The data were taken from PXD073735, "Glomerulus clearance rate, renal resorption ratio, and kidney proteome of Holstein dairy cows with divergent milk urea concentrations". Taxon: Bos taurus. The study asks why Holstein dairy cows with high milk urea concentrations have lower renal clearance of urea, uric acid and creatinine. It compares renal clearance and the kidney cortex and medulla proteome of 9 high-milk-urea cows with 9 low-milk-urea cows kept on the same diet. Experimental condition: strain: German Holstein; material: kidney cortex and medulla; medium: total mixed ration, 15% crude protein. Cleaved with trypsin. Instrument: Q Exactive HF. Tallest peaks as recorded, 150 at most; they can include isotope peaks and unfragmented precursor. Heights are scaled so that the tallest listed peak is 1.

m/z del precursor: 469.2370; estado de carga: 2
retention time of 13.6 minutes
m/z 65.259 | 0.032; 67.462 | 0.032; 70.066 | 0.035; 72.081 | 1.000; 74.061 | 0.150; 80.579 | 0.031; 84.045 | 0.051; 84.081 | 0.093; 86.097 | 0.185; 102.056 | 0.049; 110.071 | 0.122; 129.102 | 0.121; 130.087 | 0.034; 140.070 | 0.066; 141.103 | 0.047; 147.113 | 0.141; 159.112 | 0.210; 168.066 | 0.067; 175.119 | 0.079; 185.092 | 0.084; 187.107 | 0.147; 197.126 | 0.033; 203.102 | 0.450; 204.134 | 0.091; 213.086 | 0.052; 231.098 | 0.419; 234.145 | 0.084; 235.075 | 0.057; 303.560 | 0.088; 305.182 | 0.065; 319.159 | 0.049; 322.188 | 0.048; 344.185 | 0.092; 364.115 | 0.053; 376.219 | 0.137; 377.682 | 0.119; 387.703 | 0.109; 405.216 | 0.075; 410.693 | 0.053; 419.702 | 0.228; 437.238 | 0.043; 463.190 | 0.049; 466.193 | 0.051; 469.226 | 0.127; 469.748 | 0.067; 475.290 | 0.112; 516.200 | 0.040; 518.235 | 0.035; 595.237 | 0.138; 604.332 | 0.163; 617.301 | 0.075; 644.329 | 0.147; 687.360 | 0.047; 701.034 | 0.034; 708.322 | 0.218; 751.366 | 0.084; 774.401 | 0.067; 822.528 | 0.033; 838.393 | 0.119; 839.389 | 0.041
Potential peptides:
- VSM(+15.99)EVAASK, 99%
PTMs: oxidation on M3
Precursor error: +0.9 ppm
Matched intensity: 48%
Bonds covered: 8 of 8
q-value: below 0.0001
From protein: 1-acylglycerol-3-phosphate O-acyltransferase 3 (AGPAT3, G5E5P6)
Residues: 187-195
Labelled peaks: [(72.081, "Imm-V"), (84.045, "Imm-E-H2O"), (84.081, "Imm-K-NH3"), (102.056, "Imm-E"), (129.102, "y1-H2O"), (130.087, "y1-NH3"), (147.113, "y1"), (159.112, "a2"), (187.107, "b2"), (234.145, "y2"), (235.075, "internal SM(+15.99)"), (305.182, "y3"), (364.115, "internal SM(+15.99)E"), (376.219, "y4"), (387.703, "y8-CH4SO++"), (410.693, "y8-H2O++"), (419.702, "y8++"), (437.238, "precursor-CH4SO++"), (463.190, "b4"), (475.290, "y5"), (604.332, "y6"), (751.366, "y7"), (774.401, "y8-CH4SO"), (838.393, "y8")]
Looks chimeric with: TEIEM(+15.99)DGK [z=2] - y2 204.134, b2 231.098, y3 319.159, y4 466.193, y5 595.237, y6 708.322